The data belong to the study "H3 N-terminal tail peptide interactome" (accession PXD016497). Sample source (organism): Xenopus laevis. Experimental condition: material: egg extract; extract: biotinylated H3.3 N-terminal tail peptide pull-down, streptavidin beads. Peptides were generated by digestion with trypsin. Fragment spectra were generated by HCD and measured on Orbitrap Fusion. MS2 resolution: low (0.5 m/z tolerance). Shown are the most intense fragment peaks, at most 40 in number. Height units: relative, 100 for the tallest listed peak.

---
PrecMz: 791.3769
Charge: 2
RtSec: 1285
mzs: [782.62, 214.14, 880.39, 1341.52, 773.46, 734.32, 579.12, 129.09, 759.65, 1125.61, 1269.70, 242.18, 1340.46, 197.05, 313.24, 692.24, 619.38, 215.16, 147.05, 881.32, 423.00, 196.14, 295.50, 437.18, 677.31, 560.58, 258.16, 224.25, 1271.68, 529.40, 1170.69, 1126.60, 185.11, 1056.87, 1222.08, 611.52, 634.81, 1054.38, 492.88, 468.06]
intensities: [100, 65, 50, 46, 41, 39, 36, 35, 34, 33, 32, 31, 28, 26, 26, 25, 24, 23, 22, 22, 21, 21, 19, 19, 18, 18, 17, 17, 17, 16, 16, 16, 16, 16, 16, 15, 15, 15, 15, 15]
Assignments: 147.05: y1+ +K | 579.12: y5+ | 692.24: y6+ +L | 880.39: y8+ +ST | 1125.61: y10+ +NM | 1269.70: y12+ +GS | 1340.46: y13+ +A | 242.18: b2+ +QL | 313.24: b3+ +A | 129.09: y1-H2O+ | 224.25: b2-H2O+ | 214.14: a2+ | 782.62: precursor-H2O++ | 881.32: y8+ isotope | 1126.60: y10+ isotope
Match: QLAGSNMSTLEESSK (prob. 99%)
Mods: none | Chemical formula: C63H108N18O27S | Theoretical neutral mass: 1580.7352 Da | Mass error: +2.6 ppm | Cleavages seen: 7 of 14 | Order taken from the database: Q1-L2, G4-S5, N6-M7, S8-T9, E11-S14